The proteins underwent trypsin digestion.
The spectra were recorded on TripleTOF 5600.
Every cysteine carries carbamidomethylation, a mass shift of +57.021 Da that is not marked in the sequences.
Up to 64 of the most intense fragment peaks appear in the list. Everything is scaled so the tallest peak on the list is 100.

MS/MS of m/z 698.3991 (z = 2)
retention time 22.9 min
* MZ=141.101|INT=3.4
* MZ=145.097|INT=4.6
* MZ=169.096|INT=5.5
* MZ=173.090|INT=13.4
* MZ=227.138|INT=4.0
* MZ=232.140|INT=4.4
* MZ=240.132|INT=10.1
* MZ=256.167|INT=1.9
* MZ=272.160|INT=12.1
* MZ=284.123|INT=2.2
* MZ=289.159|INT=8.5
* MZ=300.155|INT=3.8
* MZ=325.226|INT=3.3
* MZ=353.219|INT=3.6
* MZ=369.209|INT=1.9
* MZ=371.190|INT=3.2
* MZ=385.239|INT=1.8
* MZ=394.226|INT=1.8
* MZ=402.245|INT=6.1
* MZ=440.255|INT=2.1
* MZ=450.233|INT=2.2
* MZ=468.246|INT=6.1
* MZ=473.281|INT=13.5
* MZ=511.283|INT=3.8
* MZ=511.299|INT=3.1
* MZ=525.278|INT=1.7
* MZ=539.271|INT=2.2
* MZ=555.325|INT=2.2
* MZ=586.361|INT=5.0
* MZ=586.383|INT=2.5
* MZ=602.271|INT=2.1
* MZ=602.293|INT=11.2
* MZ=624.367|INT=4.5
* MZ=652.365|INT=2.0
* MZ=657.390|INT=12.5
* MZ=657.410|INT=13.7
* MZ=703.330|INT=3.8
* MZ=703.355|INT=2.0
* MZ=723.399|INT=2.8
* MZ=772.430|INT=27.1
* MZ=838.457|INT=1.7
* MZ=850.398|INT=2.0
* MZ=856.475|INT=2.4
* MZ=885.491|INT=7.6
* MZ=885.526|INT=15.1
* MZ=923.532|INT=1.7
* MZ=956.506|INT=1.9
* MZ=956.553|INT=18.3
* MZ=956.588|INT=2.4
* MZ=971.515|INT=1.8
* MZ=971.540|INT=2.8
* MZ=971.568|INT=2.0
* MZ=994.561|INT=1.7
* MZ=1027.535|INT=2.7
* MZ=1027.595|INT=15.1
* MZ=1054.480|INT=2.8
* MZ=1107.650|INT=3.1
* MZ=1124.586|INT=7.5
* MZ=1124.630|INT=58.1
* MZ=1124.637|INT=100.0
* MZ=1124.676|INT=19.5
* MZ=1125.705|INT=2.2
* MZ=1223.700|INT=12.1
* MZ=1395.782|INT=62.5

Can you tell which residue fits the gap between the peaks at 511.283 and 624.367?
Taking the difference yields 113.084, in agreement with leucine or isoleucine (L/I), residue mass 113.084.

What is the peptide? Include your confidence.
TAVPAALDALAIGGR (0.99)

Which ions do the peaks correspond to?
141.101 (int(PA-CO)) | 145.097 (a2) | 169.096 (int(PA)) | 173.090 (b2) | 232.140 (y2) | 240.132 (int(PAA)) | 256.167 (int(AAL)) | 272.160 (b3) | 289.159 (y3) | 300.155 (int(ALD)) | 353.219 (int(PAAL)) | 369.209 (b4) | 371.190 (int(AALD)) | 402.245 (y4) | 440.255 (b5) | 468.246 (int(PAALD)) | 473.281 (y5) | 511.283 (b6) | 586.361 (y6) | 624.367 (b7) | 657.410 (y7) | 772.430 (y8) | 885.526 (y9) | 923.532 (b10) | 956.553 (y10) | 994.561 (b11) | 1027.595 (y11) | 1107.650 (b12) | 1124.637 (y12) | 1223.700 (y13) | 1395.782 (prec)
Another precursor seems to contribute: IATEAGITVIAGM(ox)FTPTGDGR [z=3] - 602.293 (y6) | 703.330 (y7) | 850.398 (y8) | 856.475 (b9)